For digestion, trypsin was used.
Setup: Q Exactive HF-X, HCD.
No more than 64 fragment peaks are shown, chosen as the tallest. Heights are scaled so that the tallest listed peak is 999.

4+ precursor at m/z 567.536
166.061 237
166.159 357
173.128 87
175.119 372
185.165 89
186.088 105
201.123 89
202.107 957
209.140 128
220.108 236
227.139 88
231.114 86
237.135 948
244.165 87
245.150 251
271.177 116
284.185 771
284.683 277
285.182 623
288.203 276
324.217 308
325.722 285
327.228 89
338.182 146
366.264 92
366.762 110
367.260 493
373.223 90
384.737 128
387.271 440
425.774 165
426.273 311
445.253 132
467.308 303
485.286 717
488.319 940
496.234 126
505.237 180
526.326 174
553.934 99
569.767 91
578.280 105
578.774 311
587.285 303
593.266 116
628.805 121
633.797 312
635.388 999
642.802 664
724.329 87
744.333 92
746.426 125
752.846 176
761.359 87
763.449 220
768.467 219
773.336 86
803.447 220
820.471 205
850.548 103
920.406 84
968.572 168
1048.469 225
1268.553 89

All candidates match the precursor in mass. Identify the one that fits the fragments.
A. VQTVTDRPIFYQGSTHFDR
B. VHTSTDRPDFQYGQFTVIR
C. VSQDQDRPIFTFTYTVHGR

B = VHTSTDRPDFQYGQFTVIR.

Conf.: firm, 99%
Peak identities: y1 at 175.119; y2 at 288.203; y3 at 387.271; y4 at 488.319; y5 at 635.388; y6 at 763.449; y7 at 820.471; b2 at 237.135; b3 at 338.182; b9(2+) at 505.237; b10(2+) at 578.774; b11(2+) at 642.802; b12(2+) at 724.329; b13(2+) at 752.846; y2-17 at 271.177; y6-17 at 746.426; y6-18(2+) at 373.223; y7-17 at 803.447; b9-18(2+) at 496.234; b10-18(2+) at 569.767; b11-18(2+) at 633.797; b13-17(2+) at 744.333; a2 at 209.140; internal-TV-28 at 173.128; internal-GQ at 186.088; internal-TV at 201.123